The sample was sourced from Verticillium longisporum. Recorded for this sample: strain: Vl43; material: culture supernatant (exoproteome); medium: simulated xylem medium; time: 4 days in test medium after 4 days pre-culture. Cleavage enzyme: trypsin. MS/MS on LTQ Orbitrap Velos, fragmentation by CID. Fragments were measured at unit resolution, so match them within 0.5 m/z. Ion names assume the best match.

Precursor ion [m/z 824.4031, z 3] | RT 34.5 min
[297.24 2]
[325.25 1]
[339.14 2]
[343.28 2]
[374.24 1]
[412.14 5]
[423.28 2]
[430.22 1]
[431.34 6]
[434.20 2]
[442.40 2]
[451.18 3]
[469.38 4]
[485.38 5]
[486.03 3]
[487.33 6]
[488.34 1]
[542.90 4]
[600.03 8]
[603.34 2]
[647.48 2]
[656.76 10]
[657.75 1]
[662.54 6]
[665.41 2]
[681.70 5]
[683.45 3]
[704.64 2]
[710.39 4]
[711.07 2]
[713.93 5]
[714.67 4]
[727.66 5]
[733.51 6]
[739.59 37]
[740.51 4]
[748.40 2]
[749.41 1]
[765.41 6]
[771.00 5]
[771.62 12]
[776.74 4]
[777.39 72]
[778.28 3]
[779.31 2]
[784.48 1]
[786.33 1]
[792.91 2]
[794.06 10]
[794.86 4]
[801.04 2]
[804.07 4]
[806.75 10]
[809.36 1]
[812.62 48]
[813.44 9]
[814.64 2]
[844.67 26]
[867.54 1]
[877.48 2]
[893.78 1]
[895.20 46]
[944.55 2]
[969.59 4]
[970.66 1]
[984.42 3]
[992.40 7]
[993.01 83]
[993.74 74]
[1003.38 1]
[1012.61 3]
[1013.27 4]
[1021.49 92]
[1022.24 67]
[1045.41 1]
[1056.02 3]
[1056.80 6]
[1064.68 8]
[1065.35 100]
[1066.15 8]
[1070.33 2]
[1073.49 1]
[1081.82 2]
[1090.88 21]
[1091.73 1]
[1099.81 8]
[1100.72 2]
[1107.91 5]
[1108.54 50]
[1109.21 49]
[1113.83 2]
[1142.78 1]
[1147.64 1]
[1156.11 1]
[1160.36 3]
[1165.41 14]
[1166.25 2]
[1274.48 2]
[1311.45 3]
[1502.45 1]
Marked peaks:
  431.34 y4
  969.59 y9
  485.38 y9++
  542.90 y10++ +D
  600.03 y11++ +N
  713.93 y13++ +DI
  794.06 y14++ +C(+57.02)
  844.67 y15++ +T
  895.20 y16++ +T
  944.55 y17++ +V
  993.01 y18++ +P
  1065.35 y20++ +SG
  1108.54 y21++ +S
  739.59 y21+++
  1165.41 y22++ +L
  777.39 y22+++
  487.33 b6
  683.45 b8 +PV
  1160.36 b12
  1113.83 b22++
  1099.81 y21-H2O++
  412.14 b5-H2O
  488.34 b6 M+1
  970.66 y9 M+1
Potential peptides:
- AALSSGPVTTC(+57.02)DINDRPLGDANAR 0.99
PTMs: carbamidomethylation on C11; Formula: C100H167N33O38S; Mass error: +0.2 ppm; Share of listed intensity explained: 46%; Bonds covered: 15 of 23; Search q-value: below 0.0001; Order not shown by the fragments: S5-G6, R16-D20, A21-N22, A23-R24